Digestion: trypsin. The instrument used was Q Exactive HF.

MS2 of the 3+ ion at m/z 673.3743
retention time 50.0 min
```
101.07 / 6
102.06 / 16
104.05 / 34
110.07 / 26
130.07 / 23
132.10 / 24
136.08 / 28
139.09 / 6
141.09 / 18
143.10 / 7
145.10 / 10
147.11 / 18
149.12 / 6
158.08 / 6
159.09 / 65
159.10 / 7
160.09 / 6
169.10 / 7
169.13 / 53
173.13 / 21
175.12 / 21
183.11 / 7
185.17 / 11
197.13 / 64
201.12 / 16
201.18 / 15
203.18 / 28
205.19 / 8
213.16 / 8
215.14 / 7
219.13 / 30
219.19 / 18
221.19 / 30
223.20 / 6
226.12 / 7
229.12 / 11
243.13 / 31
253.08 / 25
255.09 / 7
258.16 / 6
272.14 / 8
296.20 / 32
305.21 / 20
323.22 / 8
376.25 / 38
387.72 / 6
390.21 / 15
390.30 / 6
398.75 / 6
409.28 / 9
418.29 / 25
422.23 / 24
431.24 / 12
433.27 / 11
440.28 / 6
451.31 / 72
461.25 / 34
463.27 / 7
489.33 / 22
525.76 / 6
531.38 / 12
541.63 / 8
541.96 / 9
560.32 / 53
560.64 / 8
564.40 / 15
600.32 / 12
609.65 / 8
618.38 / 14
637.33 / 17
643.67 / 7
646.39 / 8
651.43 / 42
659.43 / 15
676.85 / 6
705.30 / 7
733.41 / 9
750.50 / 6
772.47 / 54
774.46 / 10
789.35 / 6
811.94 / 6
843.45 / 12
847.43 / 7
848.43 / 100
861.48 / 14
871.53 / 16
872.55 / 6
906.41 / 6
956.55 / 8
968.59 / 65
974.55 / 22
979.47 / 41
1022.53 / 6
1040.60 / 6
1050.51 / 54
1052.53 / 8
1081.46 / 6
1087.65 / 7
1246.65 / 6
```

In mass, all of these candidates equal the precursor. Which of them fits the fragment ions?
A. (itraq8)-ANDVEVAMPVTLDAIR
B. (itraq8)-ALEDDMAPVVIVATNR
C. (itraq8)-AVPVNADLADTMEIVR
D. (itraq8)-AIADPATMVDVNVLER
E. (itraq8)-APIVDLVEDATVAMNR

Option B: (itraq8)-ALEDDMAPVVIVATNR. Matched b and y ions stand at 2 for A, 15 for B, 2 for C, 4 for D and 2 for E.

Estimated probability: 90%
Ion assignments: y1 at 175.12 | y3 at 390.21 | y4 at 461.25 | y5 at 560.32 | y7 at 772.47 | y8 at 871.53 | y9 at 968.59 | b1 at 376.25 | b2 at 489.33 | b3 at 618.38 | b4 at 733.41 | b5 at 848.43 | b6 at 979.47 | b7 at 1050.51 | b9 at 1246.65 | y2-17 at 272.14 | internal PVV at 296.20 | internal PVVI at 409.28 | immonium E at 102.06 | immonium M at 104.05